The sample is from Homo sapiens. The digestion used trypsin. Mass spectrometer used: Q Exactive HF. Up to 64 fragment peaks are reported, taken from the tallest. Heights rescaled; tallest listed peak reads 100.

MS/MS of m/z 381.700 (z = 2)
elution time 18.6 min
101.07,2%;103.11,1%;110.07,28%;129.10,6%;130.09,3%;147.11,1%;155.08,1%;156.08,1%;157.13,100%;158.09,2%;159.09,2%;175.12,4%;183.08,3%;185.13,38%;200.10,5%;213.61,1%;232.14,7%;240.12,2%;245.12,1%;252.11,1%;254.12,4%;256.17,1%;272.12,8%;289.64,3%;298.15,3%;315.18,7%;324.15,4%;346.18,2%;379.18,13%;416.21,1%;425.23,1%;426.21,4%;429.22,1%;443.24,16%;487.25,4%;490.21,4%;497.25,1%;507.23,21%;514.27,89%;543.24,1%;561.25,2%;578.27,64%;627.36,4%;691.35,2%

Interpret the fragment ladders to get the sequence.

Taking the precursor at m/z 381.700 with its charge of 2+, we get a neutral mass of 761.385 Da.

Stepping through the y ions from the C-terminus, beginning from water plus a proton (19.018):
y1 175.12: +156.10 = R
y2 232.14: +57.02 = G
y3 379.18: +147.04 = M(+15.99)
y4 507.23: +128.05 = Q
y5 578.27: +71.04 = A
y6 691.35: +113.08 = L/I
From: last y ion; to: whole peptide (MH+); difference: 71.04 = A

In the b series, reading runs from the N-terminus and begins at a proton (1.007):
b2 185.13: +184.12 = tentatively A + L/I, order unknown
b3 256.17: +71.04 = A

So the match is ALAQM(+15.99)GR, and its mass works out to 761.385 Da. The ladders do not distinguish L from I.

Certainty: 99%
Identified fragments: a(2) = 157.13 | y(5)-CH4SO = 514.27 | y(5) = 578.27 | b(2) = 185.13 | y(4) = 507.23 | y(4)-CH4SO = 443.24 | y(3) = 379.18 | y(3)-CH4SO = 315.18 | y(2) = 232.14 | int AQ = 200.10 | y(4)(2+) = 254.12 | y(4)-NH3 = 490.21 | y(1) = 175.12 | y(6)-CH4SO = 627.36 | y(5)(2+) = 289.64 | Q immonium = 101.07 | y(6)(2+) = 346.18 | y(6) = 691.35 | y(5)-NH3 = 561.25 | y(1)-NH3 = 158.09 | b(3) = 256.17